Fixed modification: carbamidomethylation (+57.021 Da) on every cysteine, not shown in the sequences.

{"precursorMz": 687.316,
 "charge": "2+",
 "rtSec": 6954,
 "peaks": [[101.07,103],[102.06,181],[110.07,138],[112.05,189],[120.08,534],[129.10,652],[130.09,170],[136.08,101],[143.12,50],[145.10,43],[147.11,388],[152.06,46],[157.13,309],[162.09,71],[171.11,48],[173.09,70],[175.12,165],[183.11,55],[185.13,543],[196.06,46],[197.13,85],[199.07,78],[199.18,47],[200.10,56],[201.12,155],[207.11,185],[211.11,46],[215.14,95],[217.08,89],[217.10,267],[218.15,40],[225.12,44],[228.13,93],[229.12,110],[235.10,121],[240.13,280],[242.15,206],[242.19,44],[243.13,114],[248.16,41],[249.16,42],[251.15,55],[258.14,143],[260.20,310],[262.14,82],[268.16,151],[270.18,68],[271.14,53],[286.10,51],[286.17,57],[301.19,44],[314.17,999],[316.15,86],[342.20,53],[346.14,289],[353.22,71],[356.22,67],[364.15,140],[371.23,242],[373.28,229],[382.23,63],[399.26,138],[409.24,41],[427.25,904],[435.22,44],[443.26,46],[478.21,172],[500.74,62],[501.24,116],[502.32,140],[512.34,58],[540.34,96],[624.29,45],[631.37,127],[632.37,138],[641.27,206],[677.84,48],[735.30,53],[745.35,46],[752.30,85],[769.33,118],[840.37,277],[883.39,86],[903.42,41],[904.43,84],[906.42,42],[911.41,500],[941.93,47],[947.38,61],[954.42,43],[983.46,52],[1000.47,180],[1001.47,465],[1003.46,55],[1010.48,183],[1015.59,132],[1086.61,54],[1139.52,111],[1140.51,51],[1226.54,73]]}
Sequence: FSEVAAQYSEDK, very high, 99%
Modifications: none
Formula: C60H88N14O23
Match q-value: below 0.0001
Source protein: Peptidyl-prolyl cis-trans isomerase NIMA-interacting 4 (pin4, Q503Y7)
Protein positions: 61-72
Order not shown by the fragments: none
Peaks accounted for: 147.11: y1, 262.14: y2, 478.21: y4, 641.27: y5, 769.33: y6, 840.37: y7, 911.41: y8, 1010.48: y9, 1139.52: y10, 1226.54: y11, 235.10: b2, 364.15: b3, 983.46: b9, 129.10: y1-H2O, 130.09: y1-NH3, 752.30: y6-NH3, 217.10: b2-H2O, 346.14: b3-H2O, 207.11: a2, 242.15: internal VAA, 271.14: internal AAQ, 316.15: internal SEV, 101.07: immonium Q, 102.06: immonium E, 120.08: immonium F, 136.08: immonium Y

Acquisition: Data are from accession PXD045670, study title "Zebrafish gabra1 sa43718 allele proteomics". The sample under study is from Danio rerio. Conditions of this sample: material: whole brain homogenate. Peptides were produced with trypsin as the protease. For these measurements the instrument was Q Exactive.